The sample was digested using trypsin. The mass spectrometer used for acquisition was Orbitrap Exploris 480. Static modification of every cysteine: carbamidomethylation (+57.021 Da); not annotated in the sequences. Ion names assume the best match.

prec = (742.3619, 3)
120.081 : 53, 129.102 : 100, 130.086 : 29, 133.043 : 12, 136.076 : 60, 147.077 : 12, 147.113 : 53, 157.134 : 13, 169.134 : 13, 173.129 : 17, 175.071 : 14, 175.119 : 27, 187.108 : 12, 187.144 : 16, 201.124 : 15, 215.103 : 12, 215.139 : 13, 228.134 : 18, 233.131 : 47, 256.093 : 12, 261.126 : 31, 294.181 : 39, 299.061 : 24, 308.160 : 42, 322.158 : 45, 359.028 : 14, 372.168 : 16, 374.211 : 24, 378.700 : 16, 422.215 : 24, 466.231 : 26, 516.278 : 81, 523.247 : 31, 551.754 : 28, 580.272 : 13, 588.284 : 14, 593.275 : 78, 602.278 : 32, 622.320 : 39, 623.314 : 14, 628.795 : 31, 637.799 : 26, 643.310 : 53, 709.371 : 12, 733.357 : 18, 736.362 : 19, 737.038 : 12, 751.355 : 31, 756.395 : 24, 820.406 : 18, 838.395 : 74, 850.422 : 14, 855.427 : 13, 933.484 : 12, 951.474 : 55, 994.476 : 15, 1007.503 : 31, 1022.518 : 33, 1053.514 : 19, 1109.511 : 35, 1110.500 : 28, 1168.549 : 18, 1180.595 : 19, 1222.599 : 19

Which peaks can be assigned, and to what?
[(129.102, "y1-H2O"), (593.275, "b10-H2O^2+"), (838.395, "y8"), (136.076, "imm Y"), (951.474, "y9"), (120.081, "imm F"), (643.310, "b4"), (147.113, "y1"), (322.158, "b4^2+"), (294.181, "y2"), (622.320, "y6"), (1022.518, "y10"), (602.278, "b10^2+"), (523.247, "b8^2+"), (751.355, "y7"), (628.795, "b11-H2O^2+"), (130.086, "y1-NH3"), (551.754, "b9^2+"), (637.799, "b11^2+"), (466.231, "y4"), (422.215, "b6^2+"), (756.395, "b5"), (1180.595, "y12"), (736.362, "precursor-H2O^3+"), (733.357, "y7-H2O"), (173.129, "internal LS-CO"), (378.700, "b5^2+"), (201.124, "internal LS"), (175.071, "internal SS"), (147.077, "internal SS-CO")]

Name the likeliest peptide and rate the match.
RYWHLSSDGTALSEGVGDFK
ID confidence: confident, 99%
Other candidates: none